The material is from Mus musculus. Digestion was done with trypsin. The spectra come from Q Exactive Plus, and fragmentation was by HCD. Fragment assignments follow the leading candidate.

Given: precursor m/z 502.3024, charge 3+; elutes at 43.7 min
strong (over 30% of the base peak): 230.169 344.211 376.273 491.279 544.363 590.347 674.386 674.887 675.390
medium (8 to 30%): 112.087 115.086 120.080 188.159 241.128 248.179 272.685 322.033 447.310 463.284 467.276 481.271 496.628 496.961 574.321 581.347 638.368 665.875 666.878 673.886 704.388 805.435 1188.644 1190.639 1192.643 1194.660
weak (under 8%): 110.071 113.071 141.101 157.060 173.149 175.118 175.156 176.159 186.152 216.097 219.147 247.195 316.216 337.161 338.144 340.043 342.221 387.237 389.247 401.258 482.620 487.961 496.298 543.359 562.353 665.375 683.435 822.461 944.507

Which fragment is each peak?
{"376.273": "y1+ +K(+229.16)", "447.310": "y2+ +A", "544.363": "y3+ +P", "272.685": "y3++", "401.258": "y5++ +TR", "581.347": "y8++ +FVN", "344.211": "b1+ +(+229.16)-N", "491.279": "b2+ +F", "590.347": "b3+ +V", "704.388": "b4+ +N", "805.435": "b5+ +T", "481.271": "b6++ +R", "683.435": "y4-NH3+", "342.221": "y4-NH3++", "944.507": "b6-NH3+", "316.216": "a1+", "463.284": "a2+", "562.353": "a3+", "496.298": "p-H2O+++", "496.628": "p-NH3+++", "216.097": "internal NT", "112.087": "Imm-R-NH3", "120.080": "Imm-F", "230.169": "tag ion", "496.961": "p-NH3+++ M+1"}

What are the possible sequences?
1. (+229.16)-NFVNTRPAK(+229.16) [0.99]

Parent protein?
2'-5'-oligoadenylate synthase 3 (Oas3, Q8VI93), residues 189 to 197.

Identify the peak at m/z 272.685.
m/z 272.685 = y3++; the last 3 residues (PAK), charge 2+.